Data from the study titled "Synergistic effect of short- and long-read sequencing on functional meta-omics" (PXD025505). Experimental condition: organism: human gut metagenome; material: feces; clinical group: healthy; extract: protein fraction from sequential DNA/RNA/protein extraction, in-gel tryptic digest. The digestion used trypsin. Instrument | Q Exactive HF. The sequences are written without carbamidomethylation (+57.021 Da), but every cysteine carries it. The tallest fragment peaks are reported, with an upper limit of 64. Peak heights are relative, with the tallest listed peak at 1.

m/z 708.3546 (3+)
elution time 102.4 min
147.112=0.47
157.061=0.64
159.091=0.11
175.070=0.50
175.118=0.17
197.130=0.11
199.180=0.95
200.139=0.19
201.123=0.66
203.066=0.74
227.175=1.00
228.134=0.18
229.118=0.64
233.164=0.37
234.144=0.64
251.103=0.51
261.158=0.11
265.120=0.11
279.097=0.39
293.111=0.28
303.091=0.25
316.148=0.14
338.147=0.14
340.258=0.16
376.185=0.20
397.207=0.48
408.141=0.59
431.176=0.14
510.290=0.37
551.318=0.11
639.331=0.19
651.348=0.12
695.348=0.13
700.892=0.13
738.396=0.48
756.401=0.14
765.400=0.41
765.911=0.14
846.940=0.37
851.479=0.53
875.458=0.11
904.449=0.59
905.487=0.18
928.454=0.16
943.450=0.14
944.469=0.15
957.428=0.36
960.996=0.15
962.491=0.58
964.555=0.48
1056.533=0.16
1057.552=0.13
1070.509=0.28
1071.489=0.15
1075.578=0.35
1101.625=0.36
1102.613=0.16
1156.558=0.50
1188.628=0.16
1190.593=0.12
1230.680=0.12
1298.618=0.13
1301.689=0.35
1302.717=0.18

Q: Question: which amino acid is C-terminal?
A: Lysine, symbol K.

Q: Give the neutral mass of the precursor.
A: Applying (m/z − 1.00728) × 3 yields 2122.042 Da.

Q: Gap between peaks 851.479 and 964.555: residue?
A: Delta = 113.076; match: leucine or isoleucine (L/I) (residue mass 113.084).

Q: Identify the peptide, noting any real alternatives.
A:
- SDIDYEVAEHLIVELYSK, 99%

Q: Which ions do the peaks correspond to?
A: 147.112 y(1) | 175.070 a(2) | 199.180 internal LI-CO | 201.123 internal DI-CO | 203.066 b(2) | 227.175 internal LI | 229.118 internal DI | 234.144 y(2) | 251.103 internal YS | 279.097 internal DY | 293.111 internal YE | 316.148 b(3) | 338.147 internal AEH | 397.207 y(3) | 408.141 internal DYE | 431.176 b(4) | 510.290 y(4) | 551.318 y(9)++ | 639.331 y(5) | 651.348 y(11)++ | 700.892 y(12)++ | 738.396 y(6) | 756.401 y(13)-H2O++ | 765.400 y(13)++ | 846.940 y(14)++ | 851.479 y(7) | 904.449 y(15)++ | 960.996 y(16)++ | 964.555 y(8) | 1101.625 y(9) | 1230.680 y(10) | 1301.689 y(11)

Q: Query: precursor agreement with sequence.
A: Compared with the calculated m/z (708.3563), the error amounts to -2.4 ppm.

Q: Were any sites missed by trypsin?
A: No missed cleavages.

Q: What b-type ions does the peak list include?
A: b2, b3 and b4.